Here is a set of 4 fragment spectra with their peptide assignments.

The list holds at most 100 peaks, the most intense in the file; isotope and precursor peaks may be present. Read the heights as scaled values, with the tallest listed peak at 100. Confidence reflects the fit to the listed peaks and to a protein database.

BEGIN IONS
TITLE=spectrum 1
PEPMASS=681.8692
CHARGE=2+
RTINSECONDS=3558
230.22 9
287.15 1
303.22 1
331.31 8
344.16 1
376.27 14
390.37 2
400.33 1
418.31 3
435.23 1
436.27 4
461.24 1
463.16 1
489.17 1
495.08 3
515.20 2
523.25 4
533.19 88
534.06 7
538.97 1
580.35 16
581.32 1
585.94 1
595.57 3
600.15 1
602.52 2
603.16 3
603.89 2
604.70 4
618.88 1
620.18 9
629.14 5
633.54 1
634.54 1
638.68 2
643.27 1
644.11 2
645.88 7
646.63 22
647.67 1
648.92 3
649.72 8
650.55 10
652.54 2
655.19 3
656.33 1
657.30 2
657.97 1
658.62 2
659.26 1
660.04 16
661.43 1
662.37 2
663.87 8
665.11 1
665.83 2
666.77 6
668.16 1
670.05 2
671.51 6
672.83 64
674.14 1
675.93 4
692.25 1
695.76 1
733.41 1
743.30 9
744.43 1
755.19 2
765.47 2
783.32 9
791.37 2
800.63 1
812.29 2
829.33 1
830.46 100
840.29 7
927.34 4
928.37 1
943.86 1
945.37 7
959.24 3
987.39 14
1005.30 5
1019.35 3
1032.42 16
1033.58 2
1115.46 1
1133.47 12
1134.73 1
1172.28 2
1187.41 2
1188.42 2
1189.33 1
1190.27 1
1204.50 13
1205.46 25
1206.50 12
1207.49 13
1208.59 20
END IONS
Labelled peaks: b1 331.31 | y1 376.27 | b2 418.31 | b3-H2O 515.20 | y2 523.25 | b3 533.19 | b3 isotope 534.06 | y3 580.35 | y3 isotope 581.32 | b4 620.18 | p-H2O++ 672.83 | y4 743.30 | y4 isotope 744.43 | b5 783.32 | y5 830.46 | b6 840.29 | y6-H2O 927.34 | y6 945.37 | b7 987.39 | y7 1032.42 | y7 isotope 1033.58
Top hit: (tmt)-TSDSYGFK(tmt)
Confidence in the match: almost certain
Chemical formula: C56[13C]8H97N11[15N]2O19
Theoretical neutral mass: 1361.7233 Da
Residues the ladder does not order: none

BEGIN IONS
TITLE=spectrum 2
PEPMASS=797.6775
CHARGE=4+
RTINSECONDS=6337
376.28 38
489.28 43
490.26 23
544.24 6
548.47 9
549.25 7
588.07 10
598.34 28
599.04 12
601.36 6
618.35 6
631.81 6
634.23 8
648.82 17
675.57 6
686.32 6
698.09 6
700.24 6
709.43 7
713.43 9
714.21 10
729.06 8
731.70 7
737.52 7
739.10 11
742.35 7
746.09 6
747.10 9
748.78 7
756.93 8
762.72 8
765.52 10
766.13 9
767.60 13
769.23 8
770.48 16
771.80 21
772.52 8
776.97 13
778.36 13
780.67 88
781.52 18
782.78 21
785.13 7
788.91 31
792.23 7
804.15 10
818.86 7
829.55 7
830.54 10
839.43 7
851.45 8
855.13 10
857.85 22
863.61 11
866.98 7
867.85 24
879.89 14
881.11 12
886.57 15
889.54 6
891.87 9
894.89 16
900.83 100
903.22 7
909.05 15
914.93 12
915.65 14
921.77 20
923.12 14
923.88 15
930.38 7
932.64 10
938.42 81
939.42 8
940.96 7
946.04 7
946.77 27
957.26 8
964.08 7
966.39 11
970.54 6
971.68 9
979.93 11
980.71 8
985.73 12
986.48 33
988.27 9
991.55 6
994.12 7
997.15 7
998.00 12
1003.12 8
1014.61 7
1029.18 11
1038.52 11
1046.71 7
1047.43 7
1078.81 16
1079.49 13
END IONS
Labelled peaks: y1 376.28 | y2 489.28 | b15++ 886.57 | y14++ 903.22 | y15++ 946.77 | y16++ 997.15 | y7-H2O 1014.61 | b18++ 1029.18 | y17++ 1046.71 | b19++ 1078.81 | b9-NH3 1079.49
Top hit: (tmt)-TGPPGEEAQVTSQFIADVVDNSQVIK(tmt)
Confidence in the match: highly likely
Chemical formula: C134[13C]8H229N33[15N]2O47
Theoretical neutral mass: 3186.6814 Da
Residues the ladder does not order: T1-Q9, Q13-I15, A16-V18, D20-V24

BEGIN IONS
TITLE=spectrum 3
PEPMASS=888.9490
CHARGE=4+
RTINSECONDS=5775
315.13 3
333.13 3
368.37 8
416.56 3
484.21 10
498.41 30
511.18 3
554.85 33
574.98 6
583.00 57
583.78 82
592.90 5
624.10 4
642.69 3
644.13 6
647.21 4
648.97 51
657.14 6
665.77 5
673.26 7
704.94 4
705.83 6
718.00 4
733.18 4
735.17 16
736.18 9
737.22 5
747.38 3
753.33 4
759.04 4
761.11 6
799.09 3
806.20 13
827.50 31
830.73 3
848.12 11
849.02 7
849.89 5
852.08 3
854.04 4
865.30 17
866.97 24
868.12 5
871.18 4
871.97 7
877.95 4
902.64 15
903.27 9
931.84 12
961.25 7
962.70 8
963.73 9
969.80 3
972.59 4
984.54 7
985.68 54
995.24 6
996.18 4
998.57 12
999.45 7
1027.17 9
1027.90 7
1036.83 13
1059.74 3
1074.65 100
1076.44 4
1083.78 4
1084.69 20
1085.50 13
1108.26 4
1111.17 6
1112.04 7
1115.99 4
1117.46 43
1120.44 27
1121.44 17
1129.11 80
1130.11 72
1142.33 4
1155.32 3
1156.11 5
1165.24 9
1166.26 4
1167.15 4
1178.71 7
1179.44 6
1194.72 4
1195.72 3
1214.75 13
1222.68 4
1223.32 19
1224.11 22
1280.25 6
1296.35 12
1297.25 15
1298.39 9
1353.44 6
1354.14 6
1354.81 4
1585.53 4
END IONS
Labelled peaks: y3-H2O 315.13 | y3 333.13 | b4++ 368.37 | b6++ 498.41 | b7++ 554.85 | y6 647.21 | b9++ 648.97 | b4 735.17 | b4 isotope 736.18 | y10 1074.65 | b16-H2O++ 1117.46 | y19++ 1129.11 | y20++ 1194.72 | y21++ 1223.32 | b9 or b19++ 1296.35
Top hit: (tmt)-C(cam)ANC(cam)PYLGMPAFK(tmt)PGEQVLLSNSNLQDA
Confidence in the match: highly likely
Chemical formula: C149[13C]8H248N38[15N]2O47S3
Theoretical neutral mass: 3551.7617 Da
Residues the ladder does not order: C1-C4, P5-Y6, P10-V18, L19-N22, S23-L25, Q26-A28

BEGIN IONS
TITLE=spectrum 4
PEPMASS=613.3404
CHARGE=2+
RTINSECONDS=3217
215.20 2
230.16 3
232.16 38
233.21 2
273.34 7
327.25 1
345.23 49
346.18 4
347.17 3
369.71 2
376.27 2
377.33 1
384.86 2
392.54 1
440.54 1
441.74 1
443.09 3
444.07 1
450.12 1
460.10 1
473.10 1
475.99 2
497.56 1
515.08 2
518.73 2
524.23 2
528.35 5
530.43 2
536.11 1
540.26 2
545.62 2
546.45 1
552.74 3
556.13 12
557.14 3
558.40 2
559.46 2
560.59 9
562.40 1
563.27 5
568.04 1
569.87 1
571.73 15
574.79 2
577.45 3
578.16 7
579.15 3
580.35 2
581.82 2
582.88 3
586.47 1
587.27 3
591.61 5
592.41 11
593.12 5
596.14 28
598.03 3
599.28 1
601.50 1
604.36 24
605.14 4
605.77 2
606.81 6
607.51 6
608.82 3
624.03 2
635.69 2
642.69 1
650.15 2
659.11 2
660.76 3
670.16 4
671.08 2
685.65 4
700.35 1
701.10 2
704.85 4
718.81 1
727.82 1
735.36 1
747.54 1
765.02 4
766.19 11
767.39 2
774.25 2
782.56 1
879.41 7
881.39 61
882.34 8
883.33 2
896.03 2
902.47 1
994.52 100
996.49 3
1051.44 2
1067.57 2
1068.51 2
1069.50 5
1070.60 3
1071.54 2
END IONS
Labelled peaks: y2 232.16 | b1 345.23 | y4-NH3 443.09 | y4-NH3 isotope 444.07 | a3 528.35 | b3 556.13 | b3 isotope 557.14 | p-H2O++ 604.36 | y6 670.16 | b5 766.19 | b6 879.41 | y8 881.39 | y8 isotope 882.34 | b7 994.52
Top hit: (tmt)-DPNPIIDGR
Confidence in the match: almost certain
Chemical formula: C50[13C]4H89N14[15N]O17
Theoretical neutral mass: 1224.6665 Da
Residues the ladder does not order: P2-N3, P4-I5, G8-R9

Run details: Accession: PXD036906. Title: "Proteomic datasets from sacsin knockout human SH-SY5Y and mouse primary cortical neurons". Material from Mus musculus was analysed. Proteins were proteolysed with trypsin. Method used for fragmentation: CID. MS2 resolution: low (0.5 m/z tolerance).